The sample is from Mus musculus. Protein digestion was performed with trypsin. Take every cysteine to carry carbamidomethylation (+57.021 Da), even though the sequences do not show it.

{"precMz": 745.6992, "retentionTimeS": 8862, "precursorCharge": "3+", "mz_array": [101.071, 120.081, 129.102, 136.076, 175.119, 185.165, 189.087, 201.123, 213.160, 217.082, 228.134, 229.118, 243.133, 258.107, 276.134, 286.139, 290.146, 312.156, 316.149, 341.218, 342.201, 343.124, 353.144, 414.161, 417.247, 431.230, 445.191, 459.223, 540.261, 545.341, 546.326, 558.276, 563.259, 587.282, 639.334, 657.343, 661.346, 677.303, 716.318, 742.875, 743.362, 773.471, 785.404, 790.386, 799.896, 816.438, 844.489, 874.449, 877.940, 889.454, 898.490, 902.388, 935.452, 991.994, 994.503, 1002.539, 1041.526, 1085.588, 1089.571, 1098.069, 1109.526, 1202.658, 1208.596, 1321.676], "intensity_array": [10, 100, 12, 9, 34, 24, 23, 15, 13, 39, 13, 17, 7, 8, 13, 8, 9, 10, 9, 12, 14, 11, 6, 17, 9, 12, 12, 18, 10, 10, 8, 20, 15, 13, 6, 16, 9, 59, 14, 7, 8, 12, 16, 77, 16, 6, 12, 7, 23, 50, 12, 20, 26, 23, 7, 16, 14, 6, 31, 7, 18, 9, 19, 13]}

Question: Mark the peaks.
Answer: y1 +R 175.12, y2 +D 290.15, y4 +CI 563.26, y5 +N 677.30, y6 +L 790.39, y7 +V 889.45, y8 +L 1002.54, y9 +S 1089.57, y10 +L 1202.66, b3 +(-17.03)-QSL 312.16, b4 +F 459.22, b5 +Q 587.28, b6 +E 716.32, b8 +EG 902.39, a4 431.23, int LV-CO 185.17, int SL 201.12, int LV 213.16, int LN 228.13, int ID 229.12, int QE 258.11, int FQ 276.13, imm Q 101.07, imm F 120.08

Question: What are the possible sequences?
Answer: (-17.03)-QSLFQEEGMLSLVLNCIDR (very high)

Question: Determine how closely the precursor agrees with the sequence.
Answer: Error in ppm: +2.1 (calculated m/z 745.6977).